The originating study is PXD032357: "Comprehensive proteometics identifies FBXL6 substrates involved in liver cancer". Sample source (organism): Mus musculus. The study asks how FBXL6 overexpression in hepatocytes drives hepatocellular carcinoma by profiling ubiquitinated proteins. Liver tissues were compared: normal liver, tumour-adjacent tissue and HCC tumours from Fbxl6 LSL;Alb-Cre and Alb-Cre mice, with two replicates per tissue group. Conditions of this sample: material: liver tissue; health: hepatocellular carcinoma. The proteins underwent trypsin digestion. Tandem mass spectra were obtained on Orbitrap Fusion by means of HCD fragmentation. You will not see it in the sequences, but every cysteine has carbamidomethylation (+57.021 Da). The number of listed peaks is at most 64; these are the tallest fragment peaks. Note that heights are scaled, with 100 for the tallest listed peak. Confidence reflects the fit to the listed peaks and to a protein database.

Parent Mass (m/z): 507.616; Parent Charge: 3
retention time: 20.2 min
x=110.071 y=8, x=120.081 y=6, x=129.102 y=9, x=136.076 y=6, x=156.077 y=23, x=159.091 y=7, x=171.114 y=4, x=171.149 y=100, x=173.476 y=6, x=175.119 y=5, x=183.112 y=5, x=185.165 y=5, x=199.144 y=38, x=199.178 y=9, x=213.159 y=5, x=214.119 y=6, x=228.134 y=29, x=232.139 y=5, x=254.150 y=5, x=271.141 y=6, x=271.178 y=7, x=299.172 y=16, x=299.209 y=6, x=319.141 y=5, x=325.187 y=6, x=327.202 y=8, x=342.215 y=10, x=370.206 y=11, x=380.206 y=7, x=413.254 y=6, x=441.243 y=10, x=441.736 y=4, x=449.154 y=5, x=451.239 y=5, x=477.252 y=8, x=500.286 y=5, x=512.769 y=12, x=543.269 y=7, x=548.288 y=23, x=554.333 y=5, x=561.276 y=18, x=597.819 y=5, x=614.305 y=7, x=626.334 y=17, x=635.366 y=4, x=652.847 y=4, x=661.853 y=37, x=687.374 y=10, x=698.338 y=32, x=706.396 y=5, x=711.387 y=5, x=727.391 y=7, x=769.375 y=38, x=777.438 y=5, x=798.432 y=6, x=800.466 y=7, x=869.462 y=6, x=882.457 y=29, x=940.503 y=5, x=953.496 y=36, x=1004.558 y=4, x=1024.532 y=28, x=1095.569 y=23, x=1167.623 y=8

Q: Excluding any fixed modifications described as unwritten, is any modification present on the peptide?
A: Yes. Modification entry: a diglycine remnant of ubiquitin on K12.

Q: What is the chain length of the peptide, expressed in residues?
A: It contains 14 residues.

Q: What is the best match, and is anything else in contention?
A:
* VVAGVAAALAHK(+114.04)YH | 99%

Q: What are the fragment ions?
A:
mz,ion
156.077,y1
319.141,y2
561.276,y3
698.338,y4
769.375,y5
882.457,y6
441.736,y6^2
953.496,y7
477.252,y7^2
1024.532,y8
512.769,y8^2
1095.569,y9
548.288,y9^2
597.819,y10^2
626.334,y11^2
661.853,y12^2
711.387,y13^2
199.144,b2
327.202,b4
543.269,y3-H2O
171.149,a2
299.209,a4
171.114,int VA
214.119,int AAA
228.134,int VAG
299.172,int AGVA
380.206,int HK(+114.04)
451.239,int AHK(+114.04)
614.305,int AHK(+114.04)Y
110.071,H immonium
136.076,Y immonium

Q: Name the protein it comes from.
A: Beta-globin (Hbb-bs, A8DUK4), residues 134 to 147 (not unique: other genes encoding it, 1).

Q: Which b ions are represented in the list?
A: b2 and b4.

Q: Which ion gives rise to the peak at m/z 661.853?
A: The ion observed at m/z 661.853 is y12^2. It represents the last 12 residues (AGVAAALAHKYH), charge 2+.

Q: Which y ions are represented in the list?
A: y1, y2, y3, y4, y5, y6, y7, y8, y9, y10, y11, y12 and y13.